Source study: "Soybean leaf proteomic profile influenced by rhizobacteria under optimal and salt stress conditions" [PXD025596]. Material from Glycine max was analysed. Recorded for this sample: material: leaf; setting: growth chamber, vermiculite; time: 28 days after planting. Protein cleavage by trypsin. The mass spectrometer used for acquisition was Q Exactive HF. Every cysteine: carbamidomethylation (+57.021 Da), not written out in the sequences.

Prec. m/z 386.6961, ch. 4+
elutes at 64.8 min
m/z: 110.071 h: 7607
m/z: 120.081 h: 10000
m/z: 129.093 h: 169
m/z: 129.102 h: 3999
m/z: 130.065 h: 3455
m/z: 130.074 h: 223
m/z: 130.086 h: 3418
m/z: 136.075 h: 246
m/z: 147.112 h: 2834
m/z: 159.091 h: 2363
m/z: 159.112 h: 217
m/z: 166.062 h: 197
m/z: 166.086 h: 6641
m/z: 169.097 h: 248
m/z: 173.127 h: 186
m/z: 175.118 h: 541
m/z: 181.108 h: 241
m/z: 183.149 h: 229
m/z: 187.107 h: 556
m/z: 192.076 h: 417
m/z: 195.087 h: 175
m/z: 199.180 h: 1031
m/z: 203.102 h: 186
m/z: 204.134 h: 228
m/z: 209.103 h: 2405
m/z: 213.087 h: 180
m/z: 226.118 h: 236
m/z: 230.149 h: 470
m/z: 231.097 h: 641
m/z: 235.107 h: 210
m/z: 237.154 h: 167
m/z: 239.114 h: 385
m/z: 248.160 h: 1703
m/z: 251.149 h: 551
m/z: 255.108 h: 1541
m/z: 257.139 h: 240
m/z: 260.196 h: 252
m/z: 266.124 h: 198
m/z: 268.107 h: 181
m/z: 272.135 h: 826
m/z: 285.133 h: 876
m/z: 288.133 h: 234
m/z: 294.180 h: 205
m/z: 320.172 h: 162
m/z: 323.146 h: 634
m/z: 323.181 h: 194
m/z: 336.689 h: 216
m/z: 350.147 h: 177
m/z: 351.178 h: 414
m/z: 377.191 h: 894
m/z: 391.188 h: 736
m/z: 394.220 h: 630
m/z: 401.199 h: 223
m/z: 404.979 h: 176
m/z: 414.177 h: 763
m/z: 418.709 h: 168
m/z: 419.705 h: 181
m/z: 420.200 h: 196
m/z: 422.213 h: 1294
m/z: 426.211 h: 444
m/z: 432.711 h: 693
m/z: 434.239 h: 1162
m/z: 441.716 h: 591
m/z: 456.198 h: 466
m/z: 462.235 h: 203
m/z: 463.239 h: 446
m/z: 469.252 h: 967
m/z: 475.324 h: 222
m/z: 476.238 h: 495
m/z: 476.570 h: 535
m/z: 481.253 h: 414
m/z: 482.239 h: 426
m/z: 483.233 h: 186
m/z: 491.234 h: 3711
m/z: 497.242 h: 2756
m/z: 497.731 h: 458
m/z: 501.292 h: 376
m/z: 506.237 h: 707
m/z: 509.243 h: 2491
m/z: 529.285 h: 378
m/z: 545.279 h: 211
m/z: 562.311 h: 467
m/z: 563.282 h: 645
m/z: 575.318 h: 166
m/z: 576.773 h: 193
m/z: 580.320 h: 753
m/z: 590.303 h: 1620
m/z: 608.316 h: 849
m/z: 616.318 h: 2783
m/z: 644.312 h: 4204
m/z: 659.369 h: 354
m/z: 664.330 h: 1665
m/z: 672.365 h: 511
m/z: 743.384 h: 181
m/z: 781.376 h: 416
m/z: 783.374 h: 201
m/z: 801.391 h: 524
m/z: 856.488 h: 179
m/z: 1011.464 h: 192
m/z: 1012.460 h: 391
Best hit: VDRPGAFHTEWTK
Chance of being right: 0.99
Lower-ranked matches: -
Chemical formula: C70H102N20O20
Backbone bonds with an ion: 7 of 12
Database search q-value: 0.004
Stretches of unproven order: D2-F7
Ion assignments: 120.081 is immonium F, 110.071 is immonium H, 129.102 is y1-H2O, 130.086 is y1-NH3, 147.112 is y1, 159.091 is immonium W, 248.160 is y2, 664.330 is y5, 434.239 is y3, 563.282 is y4, 187.107 is a2, 801.391 is y6, 230.149 is y2-H2O, 426.211 is DRPG internal, 482.239 is y12^3, 226.118 is b4-NH3^2, 401.199 is y6^2, 783.374 is y6-H2O, 743.384 is b7